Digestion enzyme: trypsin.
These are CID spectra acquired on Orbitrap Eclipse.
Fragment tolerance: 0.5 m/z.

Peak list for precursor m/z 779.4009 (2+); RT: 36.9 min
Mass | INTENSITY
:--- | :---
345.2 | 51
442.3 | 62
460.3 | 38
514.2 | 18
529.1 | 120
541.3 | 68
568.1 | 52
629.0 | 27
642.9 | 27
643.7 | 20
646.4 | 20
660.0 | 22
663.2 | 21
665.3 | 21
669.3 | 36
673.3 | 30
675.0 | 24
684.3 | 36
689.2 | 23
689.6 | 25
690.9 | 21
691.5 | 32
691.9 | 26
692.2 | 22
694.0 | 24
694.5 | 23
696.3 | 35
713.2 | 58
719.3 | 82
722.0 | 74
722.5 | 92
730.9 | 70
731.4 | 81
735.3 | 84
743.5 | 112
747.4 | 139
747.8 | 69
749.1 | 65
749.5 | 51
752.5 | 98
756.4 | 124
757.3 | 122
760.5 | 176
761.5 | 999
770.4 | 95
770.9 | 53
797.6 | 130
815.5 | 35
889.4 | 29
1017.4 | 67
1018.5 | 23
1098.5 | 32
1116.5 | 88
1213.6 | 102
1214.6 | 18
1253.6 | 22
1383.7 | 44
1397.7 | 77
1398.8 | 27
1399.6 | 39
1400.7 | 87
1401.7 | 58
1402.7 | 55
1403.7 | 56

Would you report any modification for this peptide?
Yes, record a TMTpro tag on the N-terminus.

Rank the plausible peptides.
(+304.21)-HVQDNAEDAVR (0.99)

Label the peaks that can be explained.
345.2: y_3
442.3: b_1
460.3: y_4
541.3: b_2
669.3: b_3
756.4: a_4
770.4: parent-18^2
889.4: y_8
1017.4: y_9
1018.5: y_9 isotope
1116.5: y_10
1213.6: b_8
1214.6: b_8 isotope
1383.7: b_10

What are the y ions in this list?
y3, y4, y8, y9 and y10.

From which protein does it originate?
5-oxoprolinase (KY5_1131c, A0A291Q354), residues 920 to 930.

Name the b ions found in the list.
b1, b2, b3, b8 and b10.

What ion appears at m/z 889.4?
The signal at m/z 889.4 is annotated y_8: the last 8 residues (DNAEDAVR), charge 1+.